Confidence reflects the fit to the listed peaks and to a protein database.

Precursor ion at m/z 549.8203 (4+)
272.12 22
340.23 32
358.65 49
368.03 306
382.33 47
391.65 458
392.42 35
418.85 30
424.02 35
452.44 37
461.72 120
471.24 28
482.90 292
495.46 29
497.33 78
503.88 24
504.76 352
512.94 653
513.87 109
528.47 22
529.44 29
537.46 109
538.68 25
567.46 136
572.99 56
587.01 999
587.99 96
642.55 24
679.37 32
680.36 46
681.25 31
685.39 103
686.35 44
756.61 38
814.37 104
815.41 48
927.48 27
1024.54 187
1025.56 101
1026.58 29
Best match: (+304.21)-K(+304.21)VQHAPLEMGPQPR
Confidence: firm
Mods: a TMTpro tag on the N-terminus and a TMTpro tag on K1; Molecular formula: C85[13C]14H164N24[15N]4O25S; Explained intensity: 67%; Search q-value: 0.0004; Organism: Homo sapiens
Fragment annotation:
587.01 b5++
512.94 y9++
504.76 b8+++
482.90 b3++
1024.54 y9
567.46 b10+++
461.72 b7+++
814.37 y7
685.39 y6
1025.56 y9 13C
497.33 y4
815.41 y7 13C
382.33 y3-H2O
686.35 y6 13C
756.61 b8++
418.85 b2++
927.48 y8
272.12 y2

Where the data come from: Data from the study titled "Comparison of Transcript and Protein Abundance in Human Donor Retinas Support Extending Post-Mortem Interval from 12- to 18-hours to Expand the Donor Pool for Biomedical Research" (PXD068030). Sample source (organism): Homo sapiens. Recorded for this sample: material: retina (macular punch inferior to fovea); mixed in multiplex: post-mortem interval 12 h and 18 h, 7 donors; fraction: high pH fraction 28% acetonitrile. Proteins were digested with trypsin. Measured on Orbitrap Eclipse (CID). Fragment masses are of low resolution, good to about 0.5 m/z.